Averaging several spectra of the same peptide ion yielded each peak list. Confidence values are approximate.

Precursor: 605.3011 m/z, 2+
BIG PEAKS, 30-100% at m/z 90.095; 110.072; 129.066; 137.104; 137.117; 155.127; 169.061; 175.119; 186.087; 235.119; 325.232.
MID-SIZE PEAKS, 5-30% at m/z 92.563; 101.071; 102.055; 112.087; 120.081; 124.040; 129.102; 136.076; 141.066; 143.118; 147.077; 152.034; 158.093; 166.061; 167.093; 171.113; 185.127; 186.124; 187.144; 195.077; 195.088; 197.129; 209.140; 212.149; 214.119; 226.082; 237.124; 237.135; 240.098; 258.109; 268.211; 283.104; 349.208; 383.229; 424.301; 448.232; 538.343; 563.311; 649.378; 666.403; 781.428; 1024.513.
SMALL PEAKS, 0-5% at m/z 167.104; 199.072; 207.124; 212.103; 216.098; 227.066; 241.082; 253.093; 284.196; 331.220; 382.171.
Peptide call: GQNEDQNVGIK(+8)
Assignment confidence: 0.99
Chemical formula: C42[13C]6H80N14[15N]2O20; Calculated monoisotopic mass: 1208.5877 Da; Explained intensity: 37%; Bonds covered: 8 of 10; Protein match: Chaperonin GroEL (groEL, P0A6F5); Residues whose order the peaks leave open: G1-Q2, N3-E4
Annotation: 155.127 y1 +K(+8), 268.211 y2 +I, 325.232 y3 +G, 424.301 y4 +V, 538.343 y5 +N, 666.403 y6 +Q, 781.428 y7 +D, 1024.513 y9 +NE, 186.087 b2 +GQ, 137.117 y1-H2O, 649.378 y6-NH3, 169.061 b2-NH3, 283.104 b3-NH3, 158.093 a2, 101.071 Q immonium, 102.055 E immonium

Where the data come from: Sampled organism(s): Escherichia coli. Tandem mass spectra were obtained by HCD.